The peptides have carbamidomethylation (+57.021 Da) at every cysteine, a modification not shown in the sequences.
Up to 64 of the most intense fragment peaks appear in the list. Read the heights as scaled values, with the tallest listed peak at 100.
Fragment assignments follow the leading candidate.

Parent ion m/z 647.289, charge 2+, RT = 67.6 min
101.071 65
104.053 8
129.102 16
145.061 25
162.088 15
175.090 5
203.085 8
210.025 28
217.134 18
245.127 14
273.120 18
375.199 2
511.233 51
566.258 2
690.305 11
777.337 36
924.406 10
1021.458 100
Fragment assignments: y9 (1021.46), Q immonium (101.07), y9(2+) (511.23), y7 (777.34), b2 (145.06), b3 (273.12), a3 (245.13), y6 (690.31), y8 (924.41), y10-18(2+) (566.26), y3 (375.20)
Candidate: SGQPFSAEDEAR
Confidence: secure
Elemental formula: C53H80N16O22 | Bonds covered: 6 of 11 | Source protein: Methylcrotonyl-CoA carboxylase biotin-containing subunit beta (mccB, Q88FM4) | Taxon: Pseudomonas putida

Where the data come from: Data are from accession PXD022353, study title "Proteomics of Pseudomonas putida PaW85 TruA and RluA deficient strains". This sample is of Pseudomonas putida KT2440 origin. Conditions of this sample: strain: PaW85 (KT2440 isogenic); material: whole cells; genotype: wild type; medium: M9 glucose + casamino acids; time: mid-log phase. The protein sample was treated with trypsin for digestion. The peptides were measured on LTQ Orbitrap XL.